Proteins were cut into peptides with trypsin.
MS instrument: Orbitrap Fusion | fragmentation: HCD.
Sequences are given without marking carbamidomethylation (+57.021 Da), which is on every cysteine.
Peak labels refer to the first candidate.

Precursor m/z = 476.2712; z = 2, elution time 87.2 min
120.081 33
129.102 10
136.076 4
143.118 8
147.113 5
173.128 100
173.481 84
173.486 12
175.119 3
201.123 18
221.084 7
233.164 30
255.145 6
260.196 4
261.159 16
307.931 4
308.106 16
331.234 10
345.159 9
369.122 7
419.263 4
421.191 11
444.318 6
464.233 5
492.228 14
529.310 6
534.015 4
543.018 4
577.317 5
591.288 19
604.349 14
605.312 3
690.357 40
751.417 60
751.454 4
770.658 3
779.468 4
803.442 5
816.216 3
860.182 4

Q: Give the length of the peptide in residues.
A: 8 residues in total.

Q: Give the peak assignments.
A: 120.081 (immonium F), 129.102 (y1-18), 147.113 (y1), 173.128 (a2), 201.123 (b2), 260.196 (y2), 308.106 (int. FC), 331.234 (y3), 345.159 (int. CIA), 421.191 (int. FCI), 444.318 (y4), 492.228 (int. FCIA), 604.349 (y5), 751.417 (y6)

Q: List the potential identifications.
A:
1. TVFCIALK: 0.99

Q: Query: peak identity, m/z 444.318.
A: The signal at m/z 444.318 is annotated y4: the last 4 residues (IALK), charge 1+.

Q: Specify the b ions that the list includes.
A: b2.

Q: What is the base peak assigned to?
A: m/z 173.128 is labelled a2, which refers to the first 2 residues (TV), charge 1+, minus CO.

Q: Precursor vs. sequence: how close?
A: The computed m/z is 476.2702; the error is therefore +2.0 ppm.